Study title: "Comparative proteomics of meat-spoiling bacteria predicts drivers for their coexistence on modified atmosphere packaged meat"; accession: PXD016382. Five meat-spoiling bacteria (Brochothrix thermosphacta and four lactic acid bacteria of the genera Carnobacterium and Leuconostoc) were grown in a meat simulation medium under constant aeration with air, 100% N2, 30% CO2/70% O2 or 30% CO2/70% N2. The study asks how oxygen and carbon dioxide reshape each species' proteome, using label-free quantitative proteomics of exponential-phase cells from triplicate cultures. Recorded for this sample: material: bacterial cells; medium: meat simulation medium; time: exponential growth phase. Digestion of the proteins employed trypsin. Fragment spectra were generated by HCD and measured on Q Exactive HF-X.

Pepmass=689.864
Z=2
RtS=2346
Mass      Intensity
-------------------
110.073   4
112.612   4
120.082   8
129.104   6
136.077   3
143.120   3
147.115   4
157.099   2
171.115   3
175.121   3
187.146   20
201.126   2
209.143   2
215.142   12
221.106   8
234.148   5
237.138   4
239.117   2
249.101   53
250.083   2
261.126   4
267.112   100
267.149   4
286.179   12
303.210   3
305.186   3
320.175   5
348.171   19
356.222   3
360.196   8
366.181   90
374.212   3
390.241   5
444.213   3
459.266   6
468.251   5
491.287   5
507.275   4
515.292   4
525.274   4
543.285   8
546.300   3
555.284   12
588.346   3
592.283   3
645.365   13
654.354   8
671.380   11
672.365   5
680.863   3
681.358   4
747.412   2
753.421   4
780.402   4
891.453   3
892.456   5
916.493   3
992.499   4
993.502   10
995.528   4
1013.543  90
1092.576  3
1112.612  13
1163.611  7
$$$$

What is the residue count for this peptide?
It has 12 residues.

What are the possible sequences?
EHVPYVVSYASK [0.99]

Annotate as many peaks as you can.
147.115 (y1); 234.148 (y2); 305.186 (y3); 468.251 (y4); 555.284 (y5); 654.354 (y6); 753.421 (y7); 916.493 (y8); 1013.543 (y9); 507.275 (y9^2+); 1112.612 (y10); 267.112 (b2); 366.181 (b3); 129.104 (y1-H2O); 995.528 (y9-H2O); 249.101 (b2-H2O); 348.171 (b3-H2O); 239.117 (a2); 680.863 (precursor-H2O^2+); 209.143 (int. HV-CO); 237.138 (int. HV); 261.126 (int. PY); 286.179 (int. VVS); 360.196 (int. VPY); 459.266 (int. VPYV); 546.300 (int. PYVVS); 110.073 (immonium H); 136.077 (immonium Y)